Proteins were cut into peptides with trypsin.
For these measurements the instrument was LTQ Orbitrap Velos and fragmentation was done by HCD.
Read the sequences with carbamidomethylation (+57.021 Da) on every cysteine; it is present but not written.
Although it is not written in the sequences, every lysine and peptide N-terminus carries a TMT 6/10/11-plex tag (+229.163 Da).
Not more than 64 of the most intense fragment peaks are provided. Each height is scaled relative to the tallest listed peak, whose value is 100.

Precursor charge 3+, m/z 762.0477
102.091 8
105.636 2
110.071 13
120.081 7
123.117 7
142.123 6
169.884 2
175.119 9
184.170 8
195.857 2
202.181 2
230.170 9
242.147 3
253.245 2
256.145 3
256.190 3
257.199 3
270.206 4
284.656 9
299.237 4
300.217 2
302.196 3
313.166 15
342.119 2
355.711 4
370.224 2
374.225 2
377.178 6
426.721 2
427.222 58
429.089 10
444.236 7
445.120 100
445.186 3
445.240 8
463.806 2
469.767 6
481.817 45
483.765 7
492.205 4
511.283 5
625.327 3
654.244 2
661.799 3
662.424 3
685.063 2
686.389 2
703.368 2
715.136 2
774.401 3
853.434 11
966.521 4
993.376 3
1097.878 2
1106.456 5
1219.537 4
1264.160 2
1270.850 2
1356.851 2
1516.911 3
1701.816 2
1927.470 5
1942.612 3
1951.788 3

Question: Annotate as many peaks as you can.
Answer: 175.119: y(1); 377.178: y(3); 492.205: y(4); 993.376: y(8); 1106.456: y(9); 1219.537: y(10); 374.225: b(2); 511.283: b(3); 256.145: b(3)(2+); 284.656: b(4)(2+); 625.327: b(5); 313.166: b(5)(2+); 853.434: b(7); 427.222: b(7)(2+); 966.521: b(8); 483.765: b(8)(2+); 110.071: immonium H; 230.170: whole tag

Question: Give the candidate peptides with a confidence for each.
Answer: GSHGGLDIVIIEQEDDSDR
How sure: 0.99